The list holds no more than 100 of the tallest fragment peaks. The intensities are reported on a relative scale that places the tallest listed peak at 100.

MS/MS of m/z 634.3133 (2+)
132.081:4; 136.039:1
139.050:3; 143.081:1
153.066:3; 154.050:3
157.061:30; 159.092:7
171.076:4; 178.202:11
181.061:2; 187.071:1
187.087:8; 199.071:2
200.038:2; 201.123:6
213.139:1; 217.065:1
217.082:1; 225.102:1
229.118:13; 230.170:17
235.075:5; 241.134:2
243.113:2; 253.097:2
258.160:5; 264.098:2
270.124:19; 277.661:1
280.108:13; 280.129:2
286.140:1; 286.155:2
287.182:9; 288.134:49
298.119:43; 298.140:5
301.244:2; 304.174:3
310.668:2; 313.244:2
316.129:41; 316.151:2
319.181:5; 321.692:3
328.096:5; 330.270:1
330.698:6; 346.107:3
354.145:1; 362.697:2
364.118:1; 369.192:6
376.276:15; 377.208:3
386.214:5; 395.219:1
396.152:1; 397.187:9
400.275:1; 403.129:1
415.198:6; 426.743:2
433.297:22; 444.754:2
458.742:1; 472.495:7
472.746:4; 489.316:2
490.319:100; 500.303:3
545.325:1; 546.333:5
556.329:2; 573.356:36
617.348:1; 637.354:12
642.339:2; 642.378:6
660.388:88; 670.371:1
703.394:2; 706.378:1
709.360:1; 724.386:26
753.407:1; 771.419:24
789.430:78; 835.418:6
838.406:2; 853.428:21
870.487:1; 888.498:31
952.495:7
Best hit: EWVESM[+15.9949]GGK[+229.1629]
P(correct): 99%
Mods: oxidation on M6 and a TMT 6/10/11-plex tag on K9
Chemical formula: C52[13C]4H87N12[15N]O18S
Theoretical neutral mass: 1266.6117 Da
Error: +0.3 ppm
Matched intensity: 75%
Backbone bonds with an ion: 7 of 8
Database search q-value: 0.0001
Taxon: Mus musculus
Order not shown by the fragments: E1-W2
Ions assigned: 159.092 imm(W), 199.071 internal ES-H2O, 201.123 internal VE-CO, 217.065 internal SM[+15.9949]-H2O, 217.082 internal ES, 229.118 internal VE, 230.170 cleaved tag, 235.075 internal SM[+15.9949], 258.160 internal WV-CO, 286.155 internal WV, 287.182 y4-CH4SO++, 288.134 a2, 298.119 b2-H2O, 298.140 internal VES-H2O, 310.668 y4-NH3++, 316.129 b2, 316.151 internal VES, 319.181 y4++, 330.698 y5-CH4SO++, 346.107 internal ESM[+15.9949]-H2O, 362.697 y5++, 364.118 internal ESM[+15.9949], 376.276 y1, 397.187 b3-H2O, 415.198 b3, 433.297 y2, 490.319 y3, 573.356 y4-CH4SO, 637.354 y4, 660.388 y5-CH4SO, 706.378 y5-H2O, 724.386 y5, 789.430 y6-CH4SO, 835.418 y6-H2O, 853.428 y6, 888.498 y7-CH4SO, 952.495 y7

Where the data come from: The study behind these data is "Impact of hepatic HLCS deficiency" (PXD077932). The analysed material came from Mus musculus. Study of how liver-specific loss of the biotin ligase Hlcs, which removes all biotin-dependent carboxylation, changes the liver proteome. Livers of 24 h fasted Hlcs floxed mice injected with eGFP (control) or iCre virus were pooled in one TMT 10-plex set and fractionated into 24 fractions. Experimental condition: run type: fraction series; material: liver; genotype: Hlcs floxed; time: 24 h fasted; tmt mix: eGFP-injected control and iCre-injected Hlcs liver knockout; fraction: 4. Digestion enzyme: trypsin. Instrument: Orbitrap Fusion Lumos; fragmentation: HCD.